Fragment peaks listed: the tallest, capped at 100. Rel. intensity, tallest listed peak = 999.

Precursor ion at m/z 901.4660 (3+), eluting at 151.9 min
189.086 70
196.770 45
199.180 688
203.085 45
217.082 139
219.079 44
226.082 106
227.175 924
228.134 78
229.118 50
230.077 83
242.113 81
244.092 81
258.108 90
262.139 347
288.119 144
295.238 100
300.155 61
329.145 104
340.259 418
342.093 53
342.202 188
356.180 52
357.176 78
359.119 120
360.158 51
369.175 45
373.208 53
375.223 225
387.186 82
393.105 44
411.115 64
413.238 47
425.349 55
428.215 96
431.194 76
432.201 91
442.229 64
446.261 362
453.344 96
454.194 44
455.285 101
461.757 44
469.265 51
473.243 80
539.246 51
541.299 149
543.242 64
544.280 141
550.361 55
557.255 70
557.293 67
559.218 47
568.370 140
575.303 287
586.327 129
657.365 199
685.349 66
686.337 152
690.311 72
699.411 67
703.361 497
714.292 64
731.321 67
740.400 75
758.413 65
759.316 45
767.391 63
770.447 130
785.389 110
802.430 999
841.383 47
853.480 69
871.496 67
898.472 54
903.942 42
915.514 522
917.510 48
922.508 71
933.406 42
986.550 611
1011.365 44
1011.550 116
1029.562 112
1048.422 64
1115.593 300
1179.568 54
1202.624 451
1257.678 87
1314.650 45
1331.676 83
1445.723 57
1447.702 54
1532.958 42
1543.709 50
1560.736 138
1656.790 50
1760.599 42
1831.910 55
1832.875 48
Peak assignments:
mz,ion
262.139,y(2) +DK
375.223,y(3) +L
446.261,y(4) +A
575.303,y(5) +E
703.361,y(6) +Q
802.430,y(7) +V
915.514,y(8) +I
986.550,y(9) +A
1115.593,y(10) +E
1202.624,y(11) +S
1331.676,y(12) +E
1445.723,y(13) +N
1560.736,y(14) +D
227.175,b(2) +IL
340.259,b(3) +L
453.344,b(4) +L
568.370,b(5) +D
699.411,b(6) +M
770.447,b(7) +A
871.496,b(8) +T
1029.562,b(10) +SA
1257.678,b(12) +LD
557.293,y(5)-H2O
685.349,y(6)-H2O
686.337,y(6)-NH3
1314.650,y(12)-NH3
1543.709,y(14)-NH3
1656.790,y(15)-NH3
550.361,b(5)-H2O
853.480,b(8)-H2O
1011.550,b(10)-H2O
199.180,a(2)
425.349,a(4)
189.086,int TS
203.085,int MA
217.082,int ES
226.082,int NE-H2O
228.134,int VQ
229.118,int LD
230.077,int DN
244.092,int NE
258.108,int QE
288.119,int SEA
300.155,int ALD
329.145,int QEA
342.202,int LLD
357.176,int VQE
359.119,int DNE
360.158,int LDM
373.208,int TSAL
387.186,int SALD
413.238,int EAIV
428.215,int VQEA
431.194,int LDMA
442.229,int QEAL
455.285,int LLLD
473.243,int LLDM
Candidate: ILLLDMATSALDNESEAIVQEALDK
Conf.: 99%
Modifications: none
Molecular formula: C116H196N28O43S
Theoretical neutral mass: 2701.3732 Da
Precursor mass error: +1.1 ppm
Bond coverage: 21 of 24
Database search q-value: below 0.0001
Source protein: Bile salt export pump (LOC127378842, A0A8C4HBF1)
Protein positions: 612-636
Protein's organism: Dicentrarchus labrax
Order not fixed by the main ion series: S9-A10, D24-K25

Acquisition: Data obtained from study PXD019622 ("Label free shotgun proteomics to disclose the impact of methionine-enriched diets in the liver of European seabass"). This one is from Dicentrarchus labrax. Experimental condition: material: liver; time: 85 days of feeding. The digestion used trypsin. These spectra were measured on Q Exactive.